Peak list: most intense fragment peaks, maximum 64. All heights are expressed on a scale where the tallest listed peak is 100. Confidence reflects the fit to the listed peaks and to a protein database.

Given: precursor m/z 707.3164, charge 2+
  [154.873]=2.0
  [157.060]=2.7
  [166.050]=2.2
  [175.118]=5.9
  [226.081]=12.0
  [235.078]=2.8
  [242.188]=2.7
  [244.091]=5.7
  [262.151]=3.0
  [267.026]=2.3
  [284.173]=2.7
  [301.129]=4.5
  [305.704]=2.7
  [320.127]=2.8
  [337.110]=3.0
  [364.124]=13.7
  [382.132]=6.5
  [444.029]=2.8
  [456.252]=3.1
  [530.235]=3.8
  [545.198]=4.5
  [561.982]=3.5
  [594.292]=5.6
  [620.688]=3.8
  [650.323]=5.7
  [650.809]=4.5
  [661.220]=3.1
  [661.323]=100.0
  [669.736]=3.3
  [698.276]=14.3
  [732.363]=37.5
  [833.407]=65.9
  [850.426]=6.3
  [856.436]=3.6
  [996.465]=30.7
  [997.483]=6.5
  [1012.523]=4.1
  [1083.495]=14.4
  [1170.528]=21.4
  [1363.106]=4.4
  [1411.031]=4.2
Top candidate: ENSSYTAPNSTSR (almost certain)
Mods: none
Formula: C56H88N18O25
Calculated monoisotopic mass: 1412.6168 Da
Precursor mass error: +1.0 ppm
Matched intensity: 68%
Species: Rattus norvegicus
Measured neutral mass: 1412.618 Da
Order taken from the database: E1-N2, P8-T11
Interpreted peaks: y6 = 661.323, y8 = 833.407, y7 = 732.363, y9 = 996.465, y11 = 1170.528, y10 = 1083.495, b2-H2O = 226.081, y1 = 175.118, b2 = 244.091, y2 = 262.151

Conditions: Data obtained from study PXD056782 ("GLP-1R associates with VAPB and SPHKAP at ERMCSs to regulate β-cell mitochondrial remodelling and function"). In terms of species, the sample is from Rattus norvegicus. Experimental condition: material: beta cell line (insulinoma cells); extract: anti-FLAG co-immunoprecipitate, on-bead tryptic digest. The enzyme used for digestion was trypsin. The instrument was Q Exactive, and the fragmentation method was HCD.